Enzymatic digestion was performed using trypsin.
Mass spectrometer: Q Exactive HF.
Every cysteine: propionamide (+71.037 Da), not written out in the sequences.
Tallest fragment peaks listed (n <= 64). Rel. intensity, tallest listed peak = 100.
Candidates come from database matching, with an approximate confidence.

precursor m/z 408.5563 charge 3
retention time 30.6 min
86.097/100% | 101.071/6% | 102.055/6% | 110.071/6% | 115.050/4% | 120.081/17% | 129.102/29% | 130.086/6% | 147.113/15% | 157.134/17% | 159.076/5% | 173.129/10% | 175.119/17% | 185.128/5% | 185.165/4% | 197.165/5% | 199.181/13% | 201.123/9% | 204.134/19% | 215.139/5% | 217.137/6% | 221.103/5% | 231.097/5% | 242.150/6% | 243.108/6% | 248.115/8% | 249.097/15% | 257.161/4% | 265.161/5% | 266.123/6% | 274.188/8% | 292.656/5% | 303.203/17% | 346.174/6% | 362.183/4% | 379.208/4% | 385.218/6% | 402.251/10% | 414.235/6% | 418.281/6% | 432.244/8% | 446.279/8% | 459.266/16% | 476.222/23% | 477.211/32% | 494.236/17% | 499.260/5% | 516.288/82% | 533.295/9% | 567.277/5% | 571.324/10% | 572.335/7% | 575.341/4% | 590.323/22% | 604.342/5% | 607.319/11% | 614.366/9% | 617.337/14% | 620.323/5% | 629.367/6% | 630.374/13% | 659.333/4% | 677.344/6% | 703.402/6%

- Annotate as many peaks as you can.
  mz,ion
175.119,y1
274.188,y2
459.266,y4
516.288,y5
617.337,y6
266.123,b2
379.208,b3
494.236,b4
607.319,b5
257.161,y2-NH3
385.218,y3-NH3
499.260,y5-NH3
248.115,b2-H2O
249.097,b2-NH3
362.183,b3-NH3
476.222,b4-H2O
477.211,b4-NH3
346.174,b6-NH3 2+
101.071,a1
115.050,int GG
159.076,int TG
215.139,int IT
243.108,int GGQ
86.097,L/I immonium
110.071,H immonium

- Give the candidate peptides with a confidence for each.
  QHLDITGGQVR [99%]

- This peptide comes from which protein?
  Glutamine--tRNA ligase (QARS1, Q3MHH4), residues 255 to 265.

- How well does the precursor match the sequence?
  The calculated value is m/z 408.5546, and the resulting error is +4.3 ppm.

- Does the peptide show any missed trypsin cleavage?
  No missed sites.